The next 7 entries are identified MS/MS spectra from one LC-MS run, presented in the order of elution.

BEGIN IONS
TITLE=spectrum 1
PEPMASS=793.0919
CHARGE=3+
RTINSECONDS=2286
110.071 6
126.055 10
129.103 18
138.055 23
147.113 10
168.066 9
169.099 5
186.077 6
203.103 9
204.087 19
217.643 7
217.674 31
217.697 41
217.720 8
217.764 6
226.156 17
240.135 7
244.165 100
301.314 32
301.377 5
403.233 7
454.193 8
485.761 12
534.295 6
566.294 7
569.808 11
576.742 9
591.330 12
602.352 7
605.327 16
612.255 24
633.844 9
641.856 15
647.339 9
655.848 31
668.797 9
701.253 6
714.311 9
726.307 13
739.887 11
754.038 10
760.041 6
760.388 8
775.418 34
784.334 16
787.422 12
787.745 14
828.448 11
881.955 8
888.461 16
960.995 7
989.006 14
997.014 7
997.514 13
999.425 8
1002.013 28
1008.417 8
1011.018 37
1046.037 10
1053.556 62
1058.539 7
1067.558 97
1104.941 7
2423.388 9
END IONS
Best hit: ARRAASAAGASPAATPAAPESGTIPK (prob. 0.90)
Modified residues: none | Matched intensity: 51% | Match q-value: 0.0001 | From protein: Alkyldihydroxyacetonephosphate synthase, peroxisomal (Agps, Q8C0I1) | Species: Mus musculus | Order taken from the database: A1-R3, A4-S11, P16-A17, P19-E20, S21-T23
Annotated peaks: 147.113 = y1, 244.165 = y2, 602.352 = y6, 828.448 = y8, 997.514 = y23++, 485.761 = b11++, 1067.558 = b12, 534.295 = b12++, 569.808 = b13++, 605.327 = b14++, 655.848 = b15++, 739.887 = b17++, 775.418 = b18++, 888.461 = b20++, 1011.018 = b23++, 129.103 = y1-H2O, 226.156 = y2-H2O, 989.006 = y23-NH3++, 647.339 = b15-NH3++, 1002.013 = b23-H2O++, 1058.539 = b24-H2O++, 787.422 = p-NH3+++, 169.099 = PA internal, 240.135 = PAA internal

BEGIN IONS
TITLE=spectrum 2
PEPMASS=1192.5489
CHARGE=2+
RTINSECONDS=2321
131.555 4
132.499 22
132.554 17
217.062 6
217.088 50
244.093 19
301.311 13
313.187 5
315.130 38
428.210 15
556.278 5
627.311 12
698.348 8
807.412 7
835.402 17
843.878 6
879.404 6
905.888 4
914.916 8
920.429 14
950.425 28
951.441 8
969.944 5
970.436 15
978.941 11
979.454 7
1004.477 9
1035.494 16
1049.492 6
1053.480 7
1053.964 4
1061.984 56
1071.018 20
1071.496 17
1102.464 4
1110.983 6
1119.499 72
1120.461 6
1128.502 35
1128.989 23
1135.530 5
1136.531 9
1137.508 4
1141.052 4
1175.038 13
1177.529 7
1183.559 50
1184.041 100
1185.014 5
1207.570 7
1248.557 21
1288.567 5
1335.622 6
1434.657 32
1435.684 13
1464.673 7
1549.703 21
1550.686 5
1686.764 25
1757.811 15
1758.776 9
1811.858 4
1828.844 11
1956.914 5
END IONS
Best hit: NEAIQAAHDSVAQEGQCRVDDK (prob. 0.99)
Modified residues: none | Matched intensity: 71% | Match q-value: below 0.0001 | From protein: Ubiquitin carboxyl-terminal hydrolase isozyme L1 (Uchl1, Q9R0P9) | Species: Mus musculus | Order taken from the database: S10-V11, G15-V19
Annotated peaks: 920.429 = y8, 1177.529 = y10, 1248.557 = y11, 1434.657 = y13, 1549.703 = y14, 1686.764 = y15, 843.878 = y15++, 1757.811 = y16, 879.404 = y16++, 1828.844 = y17, 914.916 = y17++, 1956.914 = y18, 978.941 = y18++, 1035.494 = y19++, 1071.018 = y20++, 1135.530 = y21++, 244.093 = b2, 315.130 = b3, 428.210 = b4, 556.278 = b5, 627.311 = b6, 698.348 = b7, 835.402 = b8, 950.425 = b9, 1136.531 = b11, 1207.570 = b12, 1335.622 = b13, 1464.673 = b14, 1004.477 = b19++, 1061.984 = b20++, 1119.499 = b21++, 969.944 = y18-H2O++, 970.436 = y18-NH3++, 1053.480 = b20-NH3++, 1110.983 = b21-NH3++, 807.412 = a8, 1183.559 = p-H2O++, 1184.041 = p-NH3++, 313.187 = AIQ internal

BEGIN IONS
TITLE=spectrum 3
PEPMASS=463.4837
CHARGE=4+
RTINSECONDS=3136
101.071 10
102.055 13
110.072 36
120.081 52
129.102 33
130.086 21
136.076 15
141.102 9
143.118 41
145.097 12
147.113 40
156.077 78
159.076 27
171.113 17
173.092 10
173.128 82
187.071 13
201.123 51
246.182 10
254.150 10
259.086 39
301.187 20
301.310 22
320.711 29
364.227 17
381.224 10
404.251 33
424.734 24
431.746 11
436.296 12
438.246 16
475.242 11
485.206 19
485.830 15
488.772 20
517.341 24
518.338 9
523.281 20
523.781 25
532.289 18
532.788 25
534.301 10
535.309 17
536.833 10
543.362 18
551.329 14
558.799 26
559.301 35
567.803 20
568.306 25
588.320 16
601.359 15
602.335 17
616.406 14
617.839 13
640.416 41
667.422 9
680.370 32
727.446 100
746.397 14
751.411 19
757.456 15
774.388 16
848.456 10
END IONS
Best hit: NDGEIRFGNPAELHGPK (prob. 0.90)
Modified residues: none | Matched intensity: 23% | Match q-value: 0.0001 | From protein: RalBP1-associated Eps domain-containing protein 2 (Reps2, Q80XA6) | Species: Mus musculus | Order taken from the database: N1-N9, G15-P16
Annotated peaks: 147.113 = y1, 301.187 = y3, 438.246 = y4, 551.329 = y5, 680.370 = y6, 751.411 = y7, 848.456 = y8, 424.734 = y8++, 129.102 = y1-H2O, 130.086 = y1-NH3, 534.301 = y5-NH3, 475.242 = RFGN internal, 102.055 = imm(E), 110.072 = imm(H), 120.081 = imm(F)

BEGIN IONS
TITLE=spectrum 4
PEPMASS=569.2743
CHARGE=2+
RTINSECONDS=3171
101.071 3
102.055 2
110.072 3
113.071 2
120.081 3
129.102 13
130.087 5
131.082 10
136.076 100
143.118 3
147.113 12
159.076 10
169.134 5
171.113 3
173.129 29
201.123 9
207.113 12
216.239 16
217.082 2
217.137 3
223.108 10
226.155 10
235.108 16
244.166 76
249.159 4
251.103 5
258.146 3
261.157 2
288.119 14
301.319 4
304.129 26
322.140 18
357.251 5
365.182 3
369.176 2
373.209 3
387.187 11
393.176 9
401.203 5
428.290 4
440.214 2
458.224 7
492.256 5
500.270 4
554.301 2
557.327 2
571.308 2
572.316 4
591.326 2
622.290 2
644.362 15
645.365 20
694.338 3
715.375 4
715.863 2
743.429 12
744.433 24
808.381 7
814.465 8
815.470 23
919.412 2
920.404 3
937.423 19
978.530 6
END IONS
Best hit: TVENCVCTLR (prob. 0.90)
Modified residues: none | Matched intensity: 13% | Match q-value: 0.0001 | From protein: Plakophilin-4 (Pkp4, Q68FH0) | Species: Mus musculus | Order taken from the database: T1-V2, C7-R10
Annotated peaks: 492.256 = y4, 591.326 = y5, 694.338 = y6, 808.381 = y7, 937.423 = y8, 201.123 = b2, 919.412 = y8-H2O, 920.404 = y8-NH3, 173.129 = a2, 102.055 = imm(E)

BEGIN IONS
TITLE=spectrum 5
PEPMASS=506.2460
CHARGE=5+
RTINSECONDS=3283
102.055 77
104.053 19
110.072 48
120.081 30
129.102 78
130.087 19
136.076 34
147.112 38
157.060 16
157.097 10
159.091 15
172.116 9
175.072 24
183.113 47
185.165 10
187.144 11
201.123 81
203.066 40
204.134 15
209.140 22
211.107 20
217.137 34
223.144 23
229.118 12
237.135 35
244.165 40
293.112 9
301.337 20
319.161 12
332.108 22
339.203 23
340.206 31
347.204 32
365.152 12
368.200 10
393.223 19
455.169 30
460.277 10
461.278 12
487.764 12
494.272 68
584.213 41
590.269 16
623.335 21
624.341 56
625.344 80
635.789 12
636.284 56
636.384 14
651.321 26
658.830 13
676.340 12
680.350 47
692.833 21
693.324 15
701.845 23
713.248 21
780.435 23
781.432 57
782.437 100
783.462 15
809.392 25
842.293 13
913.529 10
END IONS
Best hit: HVCDEEEVEGHHTIYIGVHVPK (prob. 0.90)
Modified residues: none | Matched intensity: 28% | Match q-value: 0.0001 | From protein: Electrogenic sodium bicarbonate cotransporter 1 (Slc4a4, O88343) | Species: Mus musculus | Order taken from the database: H1-V2, C3-D4, V8-I16, G17-V20
Annotated peaks: 147.112 = y1, 244.165 = y2, 636.384 = y6, 237.135 = b2, 455.169 = b4, 584.213 = b5, 713.248 = b6, 842.293 = b7, 129.102 = y1-H2O, 130.087 = y1-NH3, 209.140 = a2, 102.055 = imm(E), 110.072 = imm(H), 136.076 = imm(Y)
Another precursor seems to contribute: SDEWFATR, 2+, precursor 506.23. Ions: 203.066 = b2, 332.108 = b3, 347.204 = y3, 494.272 = y4, 680.350 = y5, 809.392 = y6

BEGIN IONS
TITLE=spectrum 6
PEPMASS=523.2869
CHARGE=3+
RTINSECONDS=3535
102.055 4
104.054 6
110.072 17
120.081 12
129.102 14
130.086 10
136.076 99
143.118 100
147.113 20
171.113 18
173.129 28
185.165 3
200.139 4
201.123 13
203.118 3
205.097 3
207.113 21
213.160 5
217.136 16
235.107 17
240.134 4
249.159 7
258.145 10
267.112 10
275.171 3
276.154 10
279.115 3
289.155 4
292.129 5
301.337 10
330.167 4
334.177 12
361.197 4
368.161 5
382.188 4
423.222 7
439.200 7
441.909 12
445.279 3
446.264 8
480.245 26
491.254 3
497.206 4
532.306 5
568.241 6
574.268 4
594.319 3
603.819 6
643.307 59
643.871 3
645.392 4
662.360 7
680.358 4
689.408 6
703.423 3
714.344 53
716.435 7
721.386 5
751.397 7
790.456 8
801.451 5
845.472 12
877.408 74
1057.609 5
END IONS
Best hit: MIHEGPLTWRISK (prob. 0.90)
Modified residues: none | Matched intensity: 15% | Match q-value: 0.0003 | From protein: Rho guanine nucleotide exchange factor 11 (Arhgef11, Q68FM7) | Species: Mus musculus | Order taken from the database: M1-I2, G5-L7, W9-S12
Annotated peaks: 147.113 = y1, 689.408 = y5, 790.456 = y6, 1057.609 = y9, 662.360 = y11++, 441.909 = y11+++, 382.188 = b3, 129.102 = y1-H2O, 130.086 = y1-NH3, 217.136 = a2, 102.055 = imm(E), 104.054 = imm(M), 110.072 = imm(H)

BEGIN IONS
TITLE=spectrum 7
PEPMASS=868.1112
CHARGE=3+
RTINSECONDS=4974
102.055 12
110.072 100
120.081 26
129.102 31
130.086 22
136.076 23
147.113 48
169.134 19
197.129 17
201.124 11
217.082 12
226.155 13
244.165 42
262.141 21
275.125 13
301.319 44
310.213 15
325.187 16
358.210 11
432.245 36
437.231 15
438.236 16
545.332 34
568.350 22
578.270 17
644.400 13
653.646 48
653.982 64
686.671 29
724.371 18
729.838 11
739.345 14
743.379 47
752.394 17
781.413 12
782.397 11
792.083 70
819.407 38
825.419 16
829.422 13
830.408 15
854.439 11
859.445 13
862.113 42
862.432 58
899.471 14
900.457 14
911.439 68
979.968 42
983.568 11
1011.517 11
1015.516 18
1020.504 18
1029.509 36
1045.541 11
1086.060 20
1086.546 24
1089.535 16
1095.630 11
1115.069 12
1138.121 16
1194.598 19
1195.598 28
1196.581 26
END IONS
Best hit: [Acetyl]-ADQRQRSLSTSGESLYHVLGLDK (prob. 0.90)
Modified residues: acetylation on the N-terminus | Matched intensity: 45% | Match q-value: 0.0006 | From protein: DnaJ homolog subfamily C member 5 (Dnajc5, P60904) | Species: Mus musculus | Order taken from the database: A1-D2, Q3-R4, Q5-E13, S14-Y16, G20-L21
Annotated peaks: 147.113 = y1, 262.141 = y2, 432.245 = y4, 545.332 = y5, 644.400 = y6, 1045.541 = y19++, 792.083 = y21+++, 729.838 = b13++, 911.439 = b16++, 979.968 = b17++, 1029.509 = b18++, 1086.060 = b19++, 129.102 = y1-H2O, 130.086 = y1-NH3, 1115.069 = y20-NH3++, 1020.504 = b18-H2O++, 862.113 = p-H2O+++, 862.432 = p-NH3+++, 102.055 = imm(E), 110.072 = imm(H), 136.076 = imm(Y)

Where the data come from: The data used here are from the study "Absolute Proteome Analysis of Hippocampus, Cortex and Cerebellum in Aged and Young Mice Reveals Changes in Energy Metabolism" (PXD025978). organism=Mus musculus. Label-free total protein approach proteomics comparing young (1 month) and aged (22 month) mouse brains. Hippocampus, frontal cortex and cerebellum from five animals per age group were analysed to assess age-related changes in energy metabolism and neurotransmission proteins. Peptides were produced with trypsin as the protease. Mass spectrometer: Q Exactive HF. Fragmentation method: HCD.